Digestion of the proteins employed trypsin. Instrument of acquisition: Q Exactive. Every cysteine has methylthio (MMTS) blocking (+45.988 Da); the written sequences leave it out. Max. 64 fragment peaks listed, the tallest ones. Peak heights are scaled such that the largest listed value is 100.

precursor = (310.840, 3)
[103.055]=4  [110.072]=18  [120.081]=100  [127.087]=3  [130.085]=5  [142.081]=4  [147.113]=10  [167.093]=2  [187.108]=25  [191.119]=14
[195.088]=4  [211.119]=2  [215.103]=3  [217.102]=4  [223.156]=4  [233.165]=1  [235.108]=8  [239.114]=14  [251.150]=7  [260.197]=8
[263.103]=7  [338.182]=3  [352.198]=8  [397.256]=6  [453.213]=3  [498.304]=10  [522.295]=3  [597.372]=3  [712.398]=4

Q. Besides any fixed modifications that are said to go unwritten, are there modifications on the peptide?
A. No modifications to list.

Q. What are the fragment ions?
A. 147.113 [y1 +K], 260.197 [y2 +L], 397.256 [y3 +H], 498.304 [y4 +T], 597.372 [y5 +V], 712.398 [y6 +D], 130.085 [y1-NH3], 191.119 [a2], 187.108 [internal DV-CO], 211.119 [internal TH-CO], 215.103 [internal DV], 223.156 [internal HL-CO], 235.108 [internal FD-CO], 239.114 [internal TH], 251.150 [internal HL], 263.103 [internal FD], 338.182 [internal VTH], 352.198 [internal THL], 110.072 [imm. H], 120.081 [imm. F]

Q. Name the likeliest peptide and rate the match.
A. AFDVTHLK, probability 0.99

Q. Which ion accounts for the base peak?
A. m/z: 120.081 | Ion: imm. F | Description: the immonium ion of phenylalanine